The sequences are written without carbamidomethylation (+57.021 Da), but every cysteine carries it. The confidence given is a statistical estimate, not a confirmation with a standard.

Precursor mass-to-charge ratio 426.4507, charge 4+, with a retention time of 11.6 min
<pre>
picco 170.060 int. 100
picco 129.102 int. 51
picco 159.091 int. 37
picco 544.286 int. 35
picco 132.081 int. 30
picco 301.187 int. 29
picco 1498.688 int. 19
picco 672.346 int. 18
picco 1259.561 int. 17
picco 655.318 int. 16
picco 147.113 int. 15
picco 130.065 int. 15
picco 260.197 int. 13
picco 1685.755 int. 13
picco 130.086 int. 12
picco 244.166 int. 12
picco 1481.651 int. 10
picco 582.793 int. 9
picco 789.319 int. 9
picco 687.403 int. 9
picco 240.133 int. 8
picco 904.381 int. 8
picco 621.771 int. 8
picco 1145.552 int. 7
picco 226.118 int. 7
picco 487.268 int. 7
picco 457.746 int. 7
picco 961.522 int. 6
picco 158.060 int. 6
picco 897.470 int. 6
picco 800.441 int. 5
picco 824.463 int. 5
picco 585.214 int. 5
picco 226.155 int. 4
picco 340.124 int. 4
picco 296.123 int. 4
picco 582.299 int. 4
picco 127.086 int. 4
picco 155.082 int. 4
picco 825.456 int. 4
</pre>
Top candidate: WEKDDDNKQGWGPK
Chance of being right: 99%
Mods: none; Calculated mass: 1701.7747 Da; Mass error: -0.6 ppm; Share of listed intensity explained: 52%; Bonds covered: 9 of 13; Protein match: Kynurenine formamidase (SMACR_06785, A0A8S8ZPL0); Protein positions: 236-249; Order not shown by the fragments: W1-K3
Peak labels: 129.102: y1-H2O | 159.091: immonium W | 544.286: y5 | 301.187: y3 | 1498.688: y13-H2O | 672.346: y6 | 1259.561: y11 | 655.318: y6-NH3 | 147.113: y1 | 130.086: y1-NH3 | 244.166: y2 | 621.771: y11-NH3 2+ | 487.268: y4 | 457.746: y8 2+ | 800.441: y7 | 226.155: y2-H2O | 127.086: GP-CO internal | 155.082: GP internal

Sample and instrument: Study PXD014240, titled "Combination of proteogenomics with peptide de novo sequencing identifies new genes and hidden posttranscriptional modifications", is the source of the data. Species of origin: Sordaria macrospora. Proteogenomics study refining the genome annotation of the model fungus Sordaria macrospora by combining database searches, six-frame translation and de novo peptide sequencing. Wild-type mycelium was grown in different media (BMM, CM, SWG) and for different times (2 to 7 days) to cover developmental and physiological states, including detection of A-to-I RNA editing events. Experimental condition: strain: R19027 (wild type); genotype: wild type; genome: PRJNA391581; material: mycelium; time: 7 days; medium: BMM liquid medium; method: trypsin digestion, pH 8. The peptides come from proteins digested with trypsin.